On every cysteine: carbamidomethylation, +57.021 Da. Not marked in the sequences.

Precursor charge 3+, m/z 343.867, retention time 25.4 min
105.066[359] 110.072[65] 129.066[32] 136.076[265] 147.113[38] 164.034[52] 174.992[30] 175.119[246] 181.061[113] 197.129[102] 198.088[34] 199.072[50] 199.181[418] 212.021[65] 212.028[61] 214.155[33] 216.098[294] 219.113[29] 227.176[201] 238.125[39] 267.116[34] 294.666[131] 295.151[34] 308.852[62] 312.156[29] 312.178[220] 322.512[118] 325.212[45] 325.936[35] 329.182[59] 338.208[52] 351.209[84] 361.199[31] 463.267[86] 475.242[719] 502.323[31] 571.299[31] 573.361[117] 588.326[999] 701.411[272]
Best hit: SQIIIYHR
Posterior probability: 0.98
Calculated monoisotopic mass: 1028.5767 Da
Matched intensity: 75%
Bond coverage: 6 of 7
Source protein: Zinc finger protein 84 (ZNF84, P51523)
Residues: 192-199
Organism: Homo sapiens
Neutral mass: 1028.579 Da
Residues whose order the peaks leave open: S1-Q2
Explained peaks: y1 (175.119), y2 (312.178), y3 (475.242), y3²⁺ (238.125), y4 (588.326), y4²⁺ (294.666), y5 (701.411), y5²⁺ (351.209), b2 (216.098), b3 (329.182), y2-NH3 (295.151), y4-NH3 (571.299), y7-NH3²⁺ (463.267), b2-H2O (198.088), b2-NH3 (199.072), b3-NH3 (312.156), II-CO internal (199.181), II internal (227.176), immonium H (110.072), immonium Y (136.076)

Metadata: The biological source of the sample is Homo sapiens. Conditions of this sample: strain: U2OS; material: cells; method: Q Exactive HF; fraction: F4. Peptides were produced with trypsin as the protease. Spectra were acquired by HCD fragmentation.